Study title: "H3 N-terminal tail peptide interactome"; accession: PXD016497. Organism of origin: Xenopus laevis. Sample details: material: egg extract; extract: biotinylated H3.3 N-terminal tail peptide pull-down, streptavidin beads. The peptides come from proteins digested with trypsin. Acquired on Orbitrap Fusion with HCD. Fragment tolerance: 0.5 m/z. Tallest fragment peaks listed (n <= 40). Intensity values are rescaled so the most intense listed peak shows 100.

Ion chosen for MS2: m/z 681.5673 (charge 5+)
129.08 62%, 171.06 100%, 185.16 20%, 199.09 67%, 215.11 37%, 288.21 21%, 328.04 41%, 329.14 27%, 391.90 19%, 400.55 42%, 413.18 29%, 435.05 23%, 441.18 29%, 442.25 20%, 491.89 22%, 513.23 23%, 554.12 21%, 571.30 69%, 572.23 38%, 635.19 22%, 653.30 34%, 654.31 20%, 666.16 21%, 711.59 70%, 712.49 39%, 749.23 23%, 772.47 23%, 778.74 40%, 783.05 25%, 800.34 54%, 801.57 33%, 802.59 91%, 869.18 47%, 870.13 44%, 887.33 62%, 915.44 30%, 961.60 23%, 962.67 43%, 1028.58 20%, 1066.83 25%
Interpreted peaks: y2 288.21 | b9-H2O 2+ 491.89 | y5 571.30 | b6-H2O 653.30 | y19 3+ 711.59 | y21 3+ 778.74 | b7 or y7 800.34 | y24 3+ or b24 3+ 869.18 | b8 887.33 | y8 915.44 | y17 2+ 961.60 | y9 1028.58 | y19 2+ 1066.83
Top candidate: NVREATESLASNPIHYRPVAVALDTKGPEIR
Certainty: highly likely
Modified residues: none
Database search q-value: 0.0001
Stretches of unproven order: N1-S8, L9-A10, S11-N12, P13-I14, H15-A22, D24-K26, G27-E29, I30-R31